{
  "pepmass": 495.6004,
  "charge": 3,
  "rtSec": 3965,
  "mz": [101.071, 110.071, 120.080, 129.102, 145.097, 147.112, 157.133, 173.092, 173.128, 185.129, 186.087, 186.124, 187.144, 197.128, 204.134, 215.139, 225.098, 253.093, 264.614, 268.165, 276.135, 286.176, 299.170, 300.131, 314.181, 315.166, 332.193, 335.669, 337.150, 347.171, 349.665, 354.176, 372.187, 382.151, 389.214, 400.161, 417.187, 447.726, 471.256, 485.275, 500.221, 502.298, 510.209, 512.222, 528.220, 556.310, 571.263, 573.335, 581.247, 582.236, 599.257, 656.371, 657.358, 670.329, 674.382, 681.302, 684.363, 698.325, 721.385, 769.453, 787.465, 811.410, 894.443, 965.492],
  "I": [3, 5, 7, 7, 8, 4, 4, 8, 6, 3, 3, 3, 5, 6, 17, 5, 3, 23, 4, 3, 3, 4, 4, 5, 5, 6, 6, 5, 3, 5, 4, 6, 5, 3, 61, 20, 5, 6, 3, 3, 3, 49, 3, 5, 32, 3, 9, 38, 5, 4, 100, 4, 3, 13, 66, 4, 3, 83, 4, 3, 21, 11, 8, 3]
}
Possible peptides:
1. DHFQAVITAIGQGK (high)
Modified residues: none
Precursor error: +0.7 ppm
Matched intensity: 94%
Taxon: Toxoplasma gondii
Annotated peaks:
y1	147.112
y2	204.134
y3	332.193
y4	389.214
y5	502.298
y6	573.335
y7	674.382
y8	787.465
b2	253.093
b3	400.161
b4	528.220
b4²⁺	264.614
b5	599.257
b5²⁺	300.131
b6	698.325
b6²⁺	349.665
b7	811.410
y1-H2O	129.102
y2-H2O	186.124
y3-H2O	314.181
y3-NH3	315.166
y4-NH3	372.187
y5-NH3	485.275
y6-NH3	556.310
y7-H2O	656.371
y7-NH3	657.358
y8-H2O	769.453
b3-H2O	382.151
b4-H2O	510.209
b5-H2O	581.247
b5-NH3	582.236
b6-NH3	681.302
b8-H2O	894.443
b8-H2O²⁺	447.726
a2	225.098
a4	500.221
a5	571.263
a6	670.329
internal TA-CO	145.097
internal AI-CO	157.133
internal TA	173.092
internal AI	185.129
internal GQ	186.087
internal IT-CO	187.144
internal IT-H2O	197.128
internal IT	215.139
internal ITA-H2O	268.165
internal FQ	276.135
internal ITA	286.176
internal QAV	299.170
internal FQA	347.171
immonium Q	101.071
immonium H	110.071
immonium F	120.080

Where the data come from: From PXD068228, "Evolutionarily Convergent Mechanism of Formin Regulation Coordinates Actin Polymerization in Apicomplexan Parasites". The material is from Toxoplasma gondii ME49. Sample details: strain: ME49; extract: in-gel tryptic digest. Digested with trypsin. Which instrument? Orbitrap Eclipse.